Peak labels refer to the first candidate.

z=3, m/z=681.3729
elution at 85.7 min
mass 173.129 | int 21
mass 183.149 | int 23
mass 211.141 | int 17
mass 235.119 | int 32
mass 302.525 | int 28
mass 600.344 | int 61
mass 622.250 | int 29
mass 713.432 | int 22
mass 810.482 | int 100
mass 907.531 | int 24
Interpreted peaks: y7 (810.482), y5 (600.344), PH internal (235.119), b6 (622.250), y8 (907.531), PL-28 internal (183.149), y6 (713.432), PL internal (211.141)
Possible peptides:
- DSANPHILSLSPPLNITPR (90%)
Formula: C90H148N26O28
Calculated mass: 2041.0956 Da
Error: +0.6 ppm
Share of listed intensity explained: 86%
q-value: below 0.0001
Precursor neutral mass: 2041.097 Da

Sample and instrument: This sample is of Microbacterium sp. LEw-1055 origin. Shotgun proteomics of the bacterium Microbacterium lemovicicum Viu22 exposed to 10 µM uranyl nitrate versus an untreated control, sampled at 30 min, 4 h and 24 h. Proteins were identified against a database derived from the strain's complete genome. Sample conditions: strain: Viu22. Digestion protease: trypsin. Tandem mass spectra were obtained on Q Exactive HF.